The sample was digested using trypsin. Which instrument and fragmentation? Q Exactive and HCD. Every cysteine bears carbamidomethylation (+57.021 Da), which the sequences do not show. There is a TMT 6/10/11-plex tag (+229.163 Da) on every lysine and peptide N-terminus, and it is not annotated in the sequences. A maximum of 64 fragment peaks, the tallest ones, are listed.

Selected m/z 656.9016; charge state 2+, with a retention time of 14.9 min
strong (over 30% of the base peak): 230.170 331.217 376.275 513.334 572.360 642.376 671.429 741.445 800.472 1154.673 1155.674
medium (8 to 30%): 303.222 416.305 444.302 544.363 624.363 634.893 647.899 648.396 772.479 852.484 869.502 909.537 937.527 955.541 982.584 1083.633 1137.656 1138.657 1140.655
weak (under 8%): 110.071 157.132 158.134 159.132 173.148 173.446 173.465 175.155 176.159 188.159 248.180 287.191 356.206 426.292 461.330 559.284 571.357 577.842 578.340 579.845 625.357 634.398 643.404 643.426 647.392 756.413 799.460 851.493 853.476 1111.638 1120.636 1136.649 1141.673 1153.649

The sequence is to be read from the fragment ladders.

Precursor: m/z 656.9016; charge: 2+; neutral mass: 1311.789 Da.

Take water plus a proton (19.018) as the start and read the y series from the C-terminus:
y1 376.275: +357.257 = K(+229.16)
y2 513.334: +137.059 = H
y3 642.376: +129.042 = E
y4 741.445: +99.069 = V
y5 869.502: +128.057 = Q
y6 982.584: +113.082 = L/I
Gap from the last y ion to MH+: 330.21 = T with the terminal +229.16

For the b series, read from the N-terminus and start from a proton (1.007):
b1 331.217: +330.210 = T with the terminal +229.16
b2 444.302: +113.085 = L/I
b3 572.360: +128.058 = Q
b4 671.429: +99.069 = V
b5 800.472: +129.043 = E
b6 937.527: +137.055 = H
Whole peptide (MH+, less water) minus the last b ion: 357.26 = K(+229.16)

Answer: the peptide is TLQVEHK, with calculated mass 1311.792 Da. Note that the steps do not separate L from I.

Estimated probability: 0.99
Peak assignments: 110.071 is immonium H; 230.170 is tag ion; 303.222 is a1; 331.217 is b1; 376.275 is y1; 416.305 is a2; 426.292 is b2-H2O; 444.302 is b2; 513.334 is y2; 544.363 is a3; 572.360 is b3; 624.363 is y3-H2O; 642.376 is y3; 647.899 is parent-H2O^2; 648.396 is parent-H2O^2 13C; 671.429 is b4; 741.445 is y4; 772.479 is a5; 800.472 is b5; 851.493 is y5-H2O; 852.484 is y5-NH3; 869.502 is y5; 909.537 is a6; 937.527 is b6; 982.584 is y6